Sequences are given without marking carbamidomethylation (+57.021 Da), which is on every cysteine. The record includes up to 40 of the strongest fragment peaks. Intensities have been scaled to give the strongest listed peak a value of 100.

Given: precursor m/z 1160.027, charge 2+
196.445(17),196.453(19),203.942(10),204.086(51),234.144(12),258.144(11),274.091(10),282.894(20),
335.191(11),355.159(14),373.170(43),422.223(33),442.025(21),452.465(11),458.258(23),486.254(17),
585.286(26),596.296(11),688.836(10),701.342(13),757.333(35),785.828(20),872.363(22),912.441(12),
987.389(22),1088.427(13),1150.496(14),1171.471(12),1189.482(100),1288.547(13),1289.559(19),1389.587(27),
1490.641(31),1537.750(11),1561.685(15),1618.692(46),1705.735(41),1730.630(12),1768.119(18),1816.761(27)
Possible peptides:
  LDSGIQSGATTVTTDDGDYSTSK 99%
PTMs: none
Molecular formula: C94H151N25O43
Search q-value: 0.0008
Protein match: Junction plakoglobin a (JUP, A0A671TTF4)
Protein positions: 25-47
Taxon: Sparus aurata
Measured neutral mass: 2318.039 Da
Specificity: one end was not made by the enzyme
Order not shown by the fragments: L1-G4, G17-D18, S22-K23
Peak assignments:
196.445(17) unassigned,196.453(19) unassigned,203.942(10) unassigned,204.086(51) unassigned,234.144(12) y2,258.144(11) int. SGI,274.091(10) unassigned,282.894(20) unassigned,
335.191(11) y3,355.159(14) b4-18,373.170(43) b4,422.223(33) y4,442.025(21) unassigned,452.465(11) unassigned,458.258(23) a5,486.254(17) b5,
585.286(26) y5,596.296(11) b6-18,688.836(10) unassigned,701.342(13) b7,757.333(35) y7,785.828(20) unassigned,872.363(22) y8,912.441(12) b10-18,
987.389(22) y9,1088.427(13) y10,1150.496(14) unassigned,1171.471(12) y11-18,1189.482(100) y11,1288.547(13) y12,1289.559(19) y12+i,1389.587(27) y13,
1490.641(31) y14,1537.750(11) unassigned,1561.685(15) y15,1618.692(46) y16,1705.735(41) y17,1730.630(12) unassigned,1768.119(18) unassigned,1816.761(27) y18-17

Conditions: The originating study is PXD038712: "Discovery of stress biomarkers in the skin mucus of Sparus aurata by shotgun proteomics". Material from Sparus aurata was analysed. Experimental condition: material: skin mucus; treatment: hypoxia. Digestion protease: trypsin. Mass spectrometer used: Q Exactive.